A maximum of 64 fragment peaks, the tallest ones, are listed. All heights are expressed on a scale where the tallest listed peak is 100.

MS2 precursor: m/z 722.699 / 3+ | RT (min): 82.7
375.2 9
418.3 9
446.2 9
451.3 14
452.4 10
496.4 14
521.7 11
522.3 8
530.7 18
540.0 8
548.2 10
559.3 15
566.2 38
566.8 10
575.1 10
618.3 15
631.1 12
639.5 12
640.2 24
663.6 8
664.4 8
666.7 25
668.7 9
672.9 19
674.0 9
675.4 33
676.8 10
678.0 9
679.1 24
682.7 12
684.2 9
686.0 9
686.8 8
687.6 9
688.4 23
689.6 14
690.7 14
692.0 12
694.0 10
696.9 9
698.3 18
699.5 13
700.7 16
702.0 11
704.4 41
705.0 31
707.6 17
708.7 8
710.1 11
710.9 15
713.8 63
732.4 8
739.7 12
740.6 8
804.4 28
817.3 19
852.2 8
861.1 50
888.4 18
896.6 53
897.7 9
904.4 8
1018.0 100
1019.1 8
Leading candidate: [TMTpro]-ITVNGDSSAEAEELANEI (prob. 90%)
Calculated monoisotopic mass: 2165.0660 Da | Matched intensity: 44% | Bonds covered: 12 of 17 | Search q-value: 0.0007 | Protein match: N-alpha-acetyltransferase 15, NatA auxiliary subunit (NAA15, Q9BXJ9) | Protein positions: 849-866 | Taxon: Homo sapiens
Ions assigned: 375.2 = y3, 418.3 = b1, 446.2 = y4, 540.0 = b8^2, 559.3 = y5, 566.2 = b9-18^2, 618.3 = b3, 675.4 = b11^2, 688.4 = y6, 704.4 = a4, 732.4 = b4, 739.7 = b12^2, 804.4 = b13^2, 817.3 = y7, 861.1 = b14^2, 888.4 = y8, 896.6 = b15^2, 904.4 = b6, 1018.0 = b17^2

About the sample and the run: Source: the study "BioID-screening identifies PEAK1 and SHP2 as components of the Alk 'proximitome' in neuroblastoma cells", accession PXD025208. Species sampled: Homo sapiens. Conditions of this sample: strain: neuroblastoma cell line expressing inducible ALK-BirA*; material: cells; extract: streptavidin pull-down of biotinylated proteins. The peptides result from digestion with trypsin. For these measurements the instrument was Orbitrap Fusion Lumos and fragmentation was done by CID. MS2 resolution: low (0.5 m/z tolerance).